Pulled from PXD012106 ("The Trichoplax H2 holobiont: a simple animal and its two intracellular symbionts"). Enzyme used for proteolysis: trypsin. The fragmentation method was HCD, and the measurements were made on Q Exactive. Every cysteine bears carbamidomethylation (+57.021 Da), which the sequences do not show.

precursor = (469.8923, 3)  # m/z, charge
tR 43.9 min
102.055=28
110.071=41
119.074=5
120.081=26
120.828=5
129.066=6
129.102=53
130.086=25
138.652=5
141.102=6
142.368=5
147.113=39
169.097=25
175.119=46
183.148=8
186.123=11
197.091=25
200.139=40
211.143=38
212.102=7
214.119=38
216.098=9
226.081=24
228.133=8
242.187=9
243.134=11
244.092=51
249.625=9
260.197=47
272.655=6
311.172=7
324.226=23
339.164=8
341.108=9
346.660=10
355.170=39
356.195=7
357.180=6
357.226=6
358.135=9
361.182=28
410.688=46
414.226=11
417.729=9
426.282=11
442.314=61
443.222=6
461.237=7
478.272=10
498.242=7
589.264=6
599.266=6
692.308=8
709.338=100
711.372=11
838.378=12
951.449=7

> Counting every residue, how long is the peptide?
A total of 12 residues.

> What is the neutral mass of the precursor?
Multiplying (m/z − 1.00728) by 3 gives a neutral mass of 1406.655 Da.

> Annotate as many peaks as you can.
- 709.34: y6
- 175.12: y1
- 410.69: y7-H2O++
- 110.07: imm H
- 355.17: y6++
- 214.12: b2
- 102.06: imm E
- 361.18: y3
- 197.09: b2-NH3
- 838.38: y7
- 186.12: a2
- 346.66: y6-NH3++
- 249.63: y4++
- 358.14: int(NEN)
- 692.31: y6-NH3
- 951.45: y8
- 498.24: y4
- 589.26: y10-NH3++

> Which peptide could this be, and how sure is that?
1) VNENIEPNHGER: 0.99

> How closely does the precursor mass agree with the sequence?
Expected m/z 469.8919; deviation +0.9 ppm.